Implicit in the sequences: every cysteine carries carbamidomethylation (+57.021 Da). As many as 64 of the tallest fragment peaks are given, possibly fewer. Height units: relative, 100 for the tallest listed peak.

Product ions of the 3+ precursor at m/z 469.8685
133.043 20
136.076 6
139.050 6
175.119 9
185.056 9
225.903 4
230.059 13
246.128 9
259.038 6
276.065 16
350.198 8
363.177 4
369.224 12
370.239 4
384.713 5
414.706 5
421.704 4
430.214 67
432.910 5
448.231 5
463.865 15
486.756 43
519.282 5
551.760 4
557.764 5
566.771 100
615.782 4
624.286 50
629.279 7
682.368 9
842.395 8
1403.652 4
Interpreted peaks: 175.119 [y1], 369.224 [y3], 350.198 [y6 2+], 430.214 [y7 2+], 486.756 [y8 2+], 566.771 [y9 2+], 624.286 [y10 2+], 276.065 [b2], 682.368 [y6-NH3], 842.395 [y7-NH3], 421.704 [y7-NH3 2+], 557.764 [y9-H2O 2+], 133.043 [a1], 463.865 [precursor-H2O 3+]
ID: CDCICSSRPPR
Confidence: near certain, 99%
Modifications: only the fixed ones | Elemental formula: C53H90N20O19S3 | Calculated mass: 1406.5853 Da | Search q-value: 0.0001 | Protein match: Platelet-derived growth factor D (Pdgfd, Q925I7) | Residues: 360-370 | Taxon: Mus musculus | Order not fixed by the main ion series: S6-R8

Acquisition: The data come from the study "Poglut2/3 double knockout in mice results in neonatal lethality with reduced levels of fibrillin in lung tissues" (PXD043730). Sample organism: Mus musculus. The study tests how loss of POGLUT2/3-mediated O-glucosylation affects fibrillins and other extracellular matrix proteins in mice. Primary fibroblasts from Poglut2/3 double knockout and wild-type mice were cultured, and conditioned medium and deposited extracellular matrix were analysed by glycoproteomics and label-free proteomics. Digestion was done with trypsin. Fragmentation: HCD; instrument: Q Exactive.